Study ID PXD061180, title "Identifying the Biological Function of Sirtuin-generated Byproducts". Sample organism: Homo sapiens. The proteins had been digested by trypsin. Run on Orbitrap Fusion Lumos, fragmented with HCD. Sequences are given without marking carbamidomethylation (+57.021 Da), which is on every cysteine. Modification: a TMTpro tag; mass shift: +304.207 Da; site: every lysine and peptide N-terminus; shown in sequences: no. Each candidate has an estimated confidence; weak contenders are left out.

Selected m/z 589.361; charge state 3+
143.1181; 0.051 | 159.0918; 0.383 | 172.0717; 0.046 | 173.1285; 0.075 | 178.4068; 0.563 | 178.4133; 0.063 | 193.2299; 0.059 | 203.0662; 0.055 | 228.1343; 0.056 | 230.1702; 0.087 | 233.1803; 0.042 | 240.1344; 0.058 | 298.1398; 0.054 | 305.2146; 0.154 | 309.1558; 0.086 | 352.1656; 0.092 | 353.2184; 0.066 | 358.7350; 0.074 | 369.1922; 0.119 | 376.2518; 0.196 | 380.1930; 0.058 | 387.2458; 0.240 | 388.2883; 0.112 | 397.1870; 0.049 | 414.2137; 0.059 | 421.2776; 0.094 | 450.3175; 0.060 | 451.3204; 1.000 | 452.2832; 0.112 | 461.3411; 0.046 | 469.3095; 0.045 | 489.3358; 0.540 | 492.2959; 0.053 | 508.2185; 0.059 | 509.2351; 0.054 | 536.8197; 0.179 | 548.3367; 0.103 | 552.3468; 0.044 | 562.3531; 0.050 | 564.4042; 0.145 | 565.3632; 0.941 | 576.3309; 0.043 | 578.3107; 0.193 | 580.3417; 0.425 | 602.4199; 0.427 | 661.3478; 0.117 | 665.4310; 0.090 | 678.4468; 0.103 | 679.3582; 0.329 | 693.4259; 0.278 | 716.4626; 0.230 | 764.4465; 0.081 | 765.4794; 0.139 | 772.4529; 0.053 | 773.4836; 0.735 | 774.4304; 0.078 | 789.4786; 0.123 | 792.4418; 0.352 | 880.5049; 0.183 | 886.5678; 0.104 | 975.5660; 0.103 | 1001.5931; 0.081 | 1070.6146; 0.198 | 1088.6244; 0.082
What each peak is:
172.0717  int. NG
203.0662  int. DS
228.1343  int. LN
305.2146  tag ion
376.2518  b1
451.3204  y1
461.3411  a2
489.3358  b2
548.3367  y2-NH3
565.3632  y2
602.4199  b3
678.4468  y3
716.4626  b4
765.4794  y4
773.4836  b5
880.5049  y5
886.5678  b6
1001.5931  b7
1070.6146  b8-H2O
1088.6244  b8
Top candidate: AILNGIDSINK (secure)
Modified residues: only the fixed ones
Molecular formula: C66[13C]14H138N16[15N]4O23
Calculated mass: 1765.0595 Da
Intensity explained: 49%
Cleavages seen: 10 of 10
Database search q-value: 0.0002
From protein: Structural maintenance of chromosomes protein 3 (SMC3, Q9UQE7)
Residues: 504-514
Taxon: Homo sapiens
Neutral mass: 1765.061 Da
Order not shown by the fragments: none